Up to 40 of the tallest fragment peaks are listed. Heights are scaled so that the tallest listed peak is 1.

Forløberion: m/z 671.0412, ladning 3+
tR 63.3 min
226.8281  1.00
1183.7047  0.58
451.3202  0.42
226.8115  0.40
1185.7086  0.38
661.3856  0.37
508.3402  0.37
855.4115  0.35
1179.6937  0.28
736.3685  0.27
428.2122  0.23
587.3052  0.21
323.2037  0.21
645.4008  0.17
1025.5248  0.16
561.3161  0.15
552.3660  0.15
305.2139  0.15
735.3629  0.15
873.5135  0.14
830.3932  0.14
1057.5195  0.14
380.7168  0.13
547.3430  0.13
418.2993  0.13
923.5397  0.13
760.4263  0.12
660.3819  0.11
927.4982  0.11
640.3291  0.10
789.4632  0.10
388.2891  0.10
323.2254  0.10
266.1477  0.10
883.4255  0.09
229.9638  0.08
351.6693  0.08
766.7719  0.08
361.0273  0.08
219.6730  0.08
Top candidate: (+304.21)-GYDSAGVAILDHGK(+304.21)
How sure: 99%
Alternatives: none close
Precursor mass error: -0.7 ppm
Share of listed intensity explained: 28%
Bond coverage: 8 of 13
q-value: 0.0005
Protein: Glutamine--fructose-6-phosphate aminotransferase [isomerizing] (glmS, Q6MHW0)
Residues: 28-41
Protein's organism: Bdellovibrio bacteriovorus
Peak annotations: 451.3202 [y1], 508.3402 [y2], 645.4008 [y3], 323.2037 [y3²⁺], 760.4263 [y4], 380.7168 [y4²⁺], 873.5135 [y5], 640.3291 [b3], 855.4115 [b6], 1025.5248 [b8], 305.2139 [cleaved tag]
Probable second peptide in the scan: (+304.21)-GEAVPVVNLQDHGFAR [z=3] - 587.3052 [y5], 661.3856 [b4], 830.3932 [y7], 1057.5195 [y9], 1183.7047 [b9]

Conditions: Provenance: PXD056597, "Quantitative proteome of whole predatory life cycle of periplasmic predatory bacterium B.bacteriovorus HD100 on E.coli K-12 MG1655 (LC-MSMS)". Organism(s): Bdellovibrio bacteriovorus HD100. The sample: strain: HD100 and K-12 MG1655; material: cell pellet; genotype: wild type; medium: Ca/HEPES buffer. The peptides come from proteins digested with trypsin. Acquisition was done on Orbitrap Fusion Lumos.